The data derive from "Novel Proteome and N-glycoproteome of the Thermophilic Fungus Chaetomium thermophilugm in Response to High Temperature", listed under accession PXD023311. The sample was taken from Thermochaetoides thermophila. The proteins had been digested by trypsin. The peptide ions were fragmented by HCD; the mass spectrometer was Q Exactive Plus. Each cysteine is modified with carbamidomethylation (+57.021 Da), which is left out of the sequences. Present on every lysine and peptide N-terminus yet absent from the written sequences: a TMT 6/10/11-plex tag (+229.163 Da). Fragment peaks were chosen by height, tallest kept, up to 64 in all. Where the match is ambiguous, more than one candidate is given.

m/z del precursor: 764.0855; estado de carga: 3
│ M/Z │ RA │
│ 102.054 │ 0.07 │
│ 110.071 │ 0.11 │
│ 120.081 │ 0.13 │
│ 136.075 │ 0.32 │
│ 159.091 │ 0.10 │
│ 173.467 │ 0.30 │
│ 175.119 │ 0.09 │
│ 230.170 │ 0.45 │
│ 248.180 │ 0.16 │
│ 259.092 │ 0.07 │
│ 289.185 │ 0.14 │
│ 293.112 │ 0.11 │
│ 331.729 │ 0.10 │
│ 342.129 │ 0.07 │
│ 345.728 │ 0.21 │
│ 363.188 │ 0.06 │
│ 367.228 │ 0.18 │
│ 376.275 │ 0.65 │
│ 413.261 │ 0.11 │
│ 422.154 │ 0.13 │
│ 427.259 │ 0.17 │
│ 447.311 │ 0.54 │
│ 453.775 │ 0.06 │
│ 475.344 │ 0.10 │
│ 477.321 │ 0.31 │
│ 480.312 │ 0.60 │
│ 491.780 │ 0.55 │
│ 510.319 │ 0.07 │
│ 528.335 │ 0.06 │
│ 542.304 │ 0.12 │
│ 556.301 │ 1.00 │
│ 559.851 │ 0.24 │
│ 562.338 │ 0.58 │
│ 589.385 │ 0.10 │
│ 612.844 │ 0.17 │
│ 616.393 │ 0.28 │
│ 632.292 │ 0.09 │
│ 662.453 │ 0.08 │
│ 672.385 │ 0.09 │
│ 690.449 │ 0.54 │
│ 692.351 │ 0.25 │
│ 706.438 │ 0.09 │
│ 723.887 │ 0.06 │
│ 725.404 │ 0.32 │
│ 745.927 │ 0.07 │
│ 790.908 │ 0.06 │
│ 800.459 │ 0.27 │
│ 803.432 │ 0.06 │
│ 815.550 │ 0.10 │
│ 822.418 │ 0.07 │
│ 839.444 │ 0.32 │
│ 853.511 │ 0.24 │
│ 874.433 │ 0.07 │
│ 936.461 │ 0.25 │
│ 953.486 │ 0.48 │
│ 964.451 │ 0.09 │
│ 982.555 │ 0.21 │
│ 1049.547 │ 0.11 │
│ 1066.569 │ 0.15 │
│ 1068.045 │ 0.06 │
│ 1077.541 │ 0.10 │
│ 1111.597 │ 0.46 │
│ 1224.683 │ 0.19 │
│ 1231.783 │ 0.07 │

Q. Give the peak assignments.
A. 376.275 = y1 +K; 447.311 = y2 +A; 562.338 = y3 +D; 725.404 = y4 +Y; 839.444 = y5 +N; 953.486 = y6 +N; 1066.569 = y7 +L; 367.228 = b1 +H; 480.312 = b2 +L; 289.185 = b3^2+ +P; 690.449 = b4 +I; 345.728 = b4^2+; 853.511 = b5 +Y; 427.259 = b5^2+; 982.555 = b6 +E; 491.780 = b6^2+; 1111.597 = b7 +E; 556.301 = b7^2+; 1224.683 = b8 +L; 612.844 = b8^2+; 822.418 = y5-NH3; 936.461 = y6-NH3; 1049.547 = y7-NH3; 662.453 = a4; 259.092 = int(EE); 293.112 = int(YE); 422.154 = int(YEE); 632.292 = int(PIYEE); 102.054 = imm(E); 110.071 = imm(H); 136.075 = imm(Y); 230.170 = intact tag

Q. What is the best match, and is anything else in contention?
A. HLPIYEELLNNYDAK, near certain

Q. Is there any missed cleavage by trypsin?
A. Zero.

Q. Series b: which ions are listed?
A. b1, b2, b3, b4, b5, b6, b7 and b8.

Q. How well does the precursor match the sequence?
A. The mass error is -2.8 ppm, as the calculated m/z is 764.0876.

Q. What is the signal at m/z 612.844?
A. The signal at m/z 612.844 corresponds to b8^2+, namely the first 8 residues (HLPIYEEL), charge 2+.